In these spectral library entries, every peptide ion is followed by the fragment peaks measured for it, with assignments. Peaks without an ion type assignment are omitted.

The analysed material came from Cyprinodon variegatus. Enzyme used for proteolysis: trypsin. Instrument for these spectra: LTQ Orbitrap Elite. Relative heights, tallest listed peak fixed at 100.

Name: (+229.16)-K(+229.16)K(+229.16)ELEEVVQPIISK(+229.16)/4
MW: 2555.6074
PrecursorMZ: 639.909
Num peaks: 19
101.071 3 imm(Q)
183.149 7 PI-CO internal
211.145 2 PI internal
230.170 7 tag ion
376.276 5 y1
439.290 5 b5 3+
463.308 20 y2
515.327 5 b7 3+
576.392 22 y3
689.478 4 y4
786.527 11 y5
1073.733 2 b3
1315.857 12 b5
1416.906 36 a6
1444.897 100 b6
1515.973 23 a7
1543.966 32 b7
1643.036 24 b8
1771.089 10 b9
Confidence in the match: 0.99

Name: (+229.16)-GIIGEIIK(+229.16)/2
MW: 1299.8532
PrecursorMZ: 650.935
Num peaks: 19
230.170 60 tag ion
259.198 11 a1
284.199 5 IIG internal
287.192 27 b1
372.281 34 a2
376.276 35 y1
400.275 39 b2
485.365 8 a3
489.360 23 y2
513.360 10 b3
570.382 9 b4
602.446 7 y3
671.430 19 a5
699.425 58 b5
784.514 11 a6
788.504 13 y5
812.505 17 b6
901.584 7 y6
1300.860 100 parent
Confidence in the match: 0.99

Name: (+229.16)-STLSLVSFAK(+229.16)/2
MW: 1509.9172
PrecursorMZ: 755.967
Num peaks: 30
120.081 5 imm(F)
230.170 100 tag ion
284.161 3 TLS-H2O internal
289.207 15 a1
300.192 4 SLV internal
302.171 3 TLS internal
317.202 29 b1
376.276 28 y1
390.255 15 a2
400.239 4 b2-H2O
418.250 44 b2
447.312 23 y2
503.338 21 a3
513.319 3 b3-H2O
531.333 29 b3
590.371 11 a4
594.380 14 y3
600.356 15 b4-H2O
618.366 75 b4
681.414 38 y4
703.454 19 a5
713.438 12 b5-H2O
731.450 52 b5
780.481 17 y5
802.523 7 a6
830.518 28 b6
899.535 9 b7-H2O
917.551 20 b7
980.598 8 y7
1510.924 26 parent
Confidence in the match: 0.99

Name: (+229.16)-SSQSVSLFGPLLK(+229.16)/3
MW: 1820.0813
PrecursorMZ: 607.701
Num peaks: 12
120.081 85 imm(F)
230.170 49 tag ion
376.275 100 y1
489.359 51 y2
532.290 36 b3
619.324 33 b4
699.493 56 y4
718.390 28 b5
756.515 65 y5
787.411 35 b6-H2O
805.422 55 b6
918.502 37 b7
Confidence in the match: 0.99